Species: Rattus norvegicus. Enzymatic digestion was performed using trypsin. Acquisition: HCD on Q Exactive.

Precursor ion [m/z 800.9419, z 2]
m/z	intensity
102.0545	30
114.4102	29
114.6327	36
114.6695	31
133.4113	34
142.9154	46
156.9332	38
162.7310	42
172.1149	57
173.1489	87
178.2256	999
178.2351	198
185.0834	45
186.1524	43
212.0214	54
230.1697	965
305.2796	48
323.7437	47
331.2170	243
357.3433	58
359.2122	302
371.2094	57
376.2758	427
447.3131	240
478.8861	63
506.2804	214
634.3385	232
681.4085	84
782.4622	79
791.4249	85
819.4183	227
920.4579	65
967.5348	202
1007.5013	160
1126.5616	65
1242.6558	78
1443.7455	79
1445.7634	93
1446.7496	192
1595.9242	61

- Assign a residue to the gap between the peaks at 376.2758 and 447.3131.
  Spacing 71.0373 -> alanine (A), residue mass 71.0371.

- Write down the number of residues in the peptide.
  Peptide length = 10 residues.

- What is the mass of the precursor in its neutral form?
  The value is 1599.869 Da, the product of (m/z − 1.00728) and 2.

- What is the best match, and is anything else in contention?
  [TMT6plex]-EFQGQTSFAK[TMT6plex] [99%]

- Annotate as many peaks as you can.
  230.1697 (cleaved tag); 376.2758 (y1); 359.2122 (b1); 331.2170 (a1); 447.3131 (y2); 634.3385 (b3); 819.4183 (b5); 506.2804 (b2); 967.5348 (y7); 1007.5013 (b7); 791.4249 (a5); 681.4085 (y4); 782.4622 (y5); 1242.6558 (y9); 920.4579 (b6); 102.0545 (E immonium)